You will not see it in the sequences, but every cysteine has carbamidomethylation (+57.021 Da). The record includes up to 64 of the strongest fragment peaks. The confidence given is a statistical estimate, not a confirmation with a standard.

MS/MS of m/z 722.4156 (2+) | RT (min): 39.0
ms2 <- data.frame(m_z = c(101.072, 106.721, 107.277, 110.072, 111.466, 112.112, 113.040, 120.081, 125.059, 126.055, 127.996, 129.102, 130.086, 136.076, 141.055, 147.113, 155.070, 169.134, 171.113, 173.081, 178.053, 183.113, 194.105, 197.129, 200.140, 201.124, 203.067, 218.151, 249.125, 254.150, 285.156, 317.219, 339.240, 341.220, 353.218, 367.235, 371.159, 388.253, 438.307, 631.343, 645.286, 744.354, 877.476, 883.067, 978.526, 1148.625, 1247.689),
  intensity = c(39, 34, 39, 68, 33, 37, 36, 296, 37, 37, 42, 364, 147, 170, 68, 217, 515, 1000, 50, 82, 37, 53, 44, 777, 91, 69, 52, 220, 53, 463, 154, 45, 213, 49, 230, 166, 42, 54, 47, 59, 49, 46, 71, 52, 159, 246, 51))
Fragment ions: y1 +K at 147.113, y2 +A at 218.151, y3 +V at 317.219, y4 +A at 388.253, y6 +EN at 631.343, y8 +FV at 877.476, y9 +T at 978.526, y11 +GI at 1148.625, y12 +V at 1247.689, b2 +VP at 197.129, b4 +VG at 353.218, y1-H2O at 129.102, y1-NH3 at 130.086, y2-H2O at 200.140, y2-NH3 at 201.124, a2 at 169.134, GI internal at 171.113, TF internal at 249.125, PVG internal at 254.150, NAV internal at 285.156, PVGI internal at 367.235, immonium F at 120.081
Best hit: VPVGITFVENAVAK (confidence 0.99)
Modified residues: none; Error: +2.3 ppm; Matched intensity: 72%; Bond coverage: 10 of 13; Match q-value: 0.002; Source protein: Pectin acetylesterase (LOC100781246, I1MMH5); Species: Glycine max; Measured neutral mass: 1442.817 Da; Termini: one end was not made by the enzyme

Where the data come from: Biological source: Glycine max. Sample details: strain: Williams 82; material: stem; genotype: GmIFS2-YFP transgenic; treatment: Sclerotinia sclerotiorum infection; extract: anti-GFP co-immunoprecipitation. Peptides were generated by digestion with trypsin. Spectrometer: Q Exactive.